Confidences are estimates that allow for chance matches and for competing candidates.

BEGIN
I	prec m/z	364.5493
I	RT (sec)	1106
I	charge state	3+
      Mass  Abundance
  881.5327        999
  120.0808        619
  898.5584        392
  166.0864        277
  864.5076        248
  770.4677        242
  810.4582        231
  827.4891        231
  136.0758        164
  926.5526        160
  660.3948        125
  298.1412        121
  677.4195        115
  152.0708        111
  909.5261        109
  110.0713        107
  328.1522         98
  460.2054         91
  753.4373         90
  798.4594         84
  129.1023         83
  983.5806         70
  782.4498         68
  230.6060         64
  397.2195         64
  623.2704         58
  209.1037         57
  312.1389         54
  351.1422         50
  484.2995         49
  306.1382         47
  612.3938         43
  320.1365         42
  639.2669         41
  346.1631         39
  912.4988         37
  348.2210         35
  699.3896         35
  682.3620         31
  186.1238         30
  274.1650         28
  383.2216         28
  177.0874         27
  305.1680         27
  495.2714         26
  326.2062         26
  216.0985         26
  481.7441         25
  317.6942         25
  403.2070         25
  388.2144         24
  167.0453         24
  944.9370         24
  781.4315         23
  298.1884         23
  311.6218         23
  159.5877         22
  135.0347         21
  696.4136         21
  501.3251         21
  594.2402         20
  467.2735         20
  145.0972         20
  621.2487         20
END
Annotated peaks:
- 120.08: imm. F
- 166.09: y1
- 298.19: b5-NH3++
- 348.22: b6-H2O++
- 467.27: b4-NH3
- 484.30: b4
- 612.39: b5
- 696.41: b6-NH3
- 810.46: b7-NH3
- 827.49: b7
- 898.56: a8
- 909.53: b8-NH3
- 926.55: b8
Candidate sequences:
1) KARQKTNVF | 0.98
Formula: C48H82N16O13
Theoretical neutral mass: 1090.6247 Da
Bond coverage: 4 of 8
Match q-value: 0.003
Protein: RNA-binding protein NOB1 (NOB1, Q9ULX3)
Position in protein: 354-362
Protein's organism: Homo sapiens

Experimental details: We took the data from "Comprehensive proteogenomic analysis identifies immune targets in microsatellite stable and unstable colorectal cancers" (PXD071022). The sample was taken from Homo sapiens. Conditions of this sample: material: primary tumor tissue (colon); clinical group: colorectal adenocarcinoma; extract: HLA class I peptides (W6/32 immunoprecipitation). The workflow contained no protease digestion step. Instrument of acquisition: Orbitrap Ascend.